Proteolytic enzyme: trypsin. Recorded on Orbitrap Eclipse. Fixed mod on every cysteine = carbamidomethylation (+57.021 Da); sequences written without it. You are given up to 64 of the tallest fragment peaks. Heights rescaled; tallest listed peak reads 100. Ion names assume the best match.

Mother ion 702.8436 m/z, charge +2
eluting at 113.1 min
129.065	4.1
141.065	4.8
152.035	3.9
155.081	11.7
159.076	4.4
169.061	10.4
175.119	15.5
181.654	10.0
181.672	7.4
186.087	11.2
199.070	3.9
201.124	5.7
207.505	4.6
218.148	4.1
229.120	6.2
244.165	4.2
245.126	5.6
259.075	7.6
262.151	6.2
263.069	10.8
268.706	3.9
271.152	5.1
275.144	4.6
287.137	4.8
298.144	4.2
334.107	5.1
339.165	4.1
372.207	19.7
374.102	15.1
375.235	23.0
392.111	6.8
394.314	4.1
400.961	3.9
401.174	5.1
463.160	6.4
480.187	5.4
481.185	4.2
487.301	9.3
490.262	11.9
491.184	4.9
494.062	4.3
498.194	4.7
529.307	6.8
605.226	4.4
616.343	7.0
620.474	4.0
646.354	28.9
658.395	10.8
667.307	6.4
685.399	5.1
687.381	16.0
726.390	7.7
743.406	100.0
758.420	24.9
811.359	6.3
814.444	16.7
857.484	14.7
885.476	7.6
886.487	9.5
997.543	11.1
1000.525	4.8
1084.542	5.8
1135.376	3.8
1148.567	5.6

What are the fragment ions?
- 175.119: y1
- 262.151: y2
- 529.307: y5
- 616.343: y6
- 687.381: y7
- 758.420: y8
- 857.484: y9
- 245.126: y2-17
- 997.543: y11-64

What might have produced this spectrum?
DDIGM(+15.99)VAASPVASR
Confidence in the match: 98%

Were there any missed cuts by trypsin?
It has none.

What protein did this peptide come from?
ESX-3 secretion system protein EccA3 (eccA3, P9WPI3), residues 15 to 28.

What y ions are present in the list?
y1, y2, y5, y6, y7, y8 and y9.

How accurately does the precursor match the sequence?
Since the calculated m/z is 702.8430, the error works out to +0.8 ppm.